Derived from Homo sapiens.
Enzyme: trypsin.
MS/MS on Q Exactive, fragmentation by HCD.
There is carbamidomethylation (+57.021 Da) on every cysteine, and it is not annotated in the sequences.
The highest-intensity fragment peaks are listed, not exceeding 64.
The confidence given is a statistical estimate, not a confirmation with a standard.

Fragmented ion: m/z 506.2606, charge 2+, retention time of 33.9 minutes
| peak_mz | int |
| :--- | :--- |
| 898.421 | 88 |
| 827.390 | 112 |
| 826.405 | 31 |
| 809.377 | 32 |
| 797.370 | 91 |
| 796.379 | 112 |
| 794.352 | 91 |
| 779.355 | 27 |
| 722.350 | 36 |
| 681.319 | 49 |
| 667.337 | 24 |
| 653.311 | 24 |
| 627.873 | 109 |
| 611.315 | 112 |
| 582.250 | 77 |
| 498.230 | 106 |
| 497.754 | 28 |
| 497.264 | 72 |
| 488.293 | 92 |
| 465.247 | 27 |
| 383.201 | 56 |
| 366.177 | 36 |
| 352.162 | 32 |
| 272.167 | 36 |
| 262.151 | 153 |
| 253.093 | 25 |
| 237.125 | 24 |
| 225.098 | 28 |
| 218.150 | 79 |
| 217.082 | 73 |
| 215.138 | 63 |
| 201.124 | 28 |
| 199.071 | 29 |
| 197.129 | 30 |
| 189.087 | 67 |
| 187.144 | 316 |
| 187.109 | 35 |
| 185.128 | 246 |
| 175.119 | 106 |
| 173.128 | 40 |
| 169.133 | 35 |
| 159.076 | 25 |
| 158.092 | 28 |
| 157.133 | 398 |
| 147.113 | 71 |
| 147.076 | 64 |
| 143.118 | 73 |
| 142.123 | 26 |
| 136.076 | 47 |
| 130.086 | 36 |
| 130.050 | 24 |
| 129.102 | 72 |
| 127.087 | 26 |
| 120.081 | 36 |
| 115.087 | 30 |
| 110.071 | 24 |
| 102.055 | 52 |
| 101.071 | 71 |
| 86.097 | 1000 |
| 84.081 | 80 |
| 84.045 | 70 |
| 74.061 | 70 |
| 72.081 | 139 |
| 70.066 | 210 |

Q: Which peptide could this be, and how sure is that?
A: LASELDHVQ
How sure: firm
Other candidates: n/a

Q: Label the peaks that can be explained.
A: 72.08 immonium V, 84.05 immonium E-H2O, 86.10 immonium L/I, 101.07 immonium Q, 102.06 immonium E, 110.07 immonium H, 130.05 y_1-NH3, 147.08 y_1, 157.13 a_2, 159.08 int(AS), 185.13 b_2, 189.09 int(SE-CO), 199.07 int(SE-H2O), 217.08 int(SE), 225.10 int(DH-CO), 253.09 int(DH), 352.16 int(DHV), 366.18 y_3-NH3, 383.20 y_3, 465.25 int(LDHV), 498.23 y_4, 611.32 y_5, 722.35 y_6-H2O, 809.38 y_7-H2O, 827.39 y_7, 898.42 y_8

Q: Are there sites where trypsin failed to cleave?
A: None.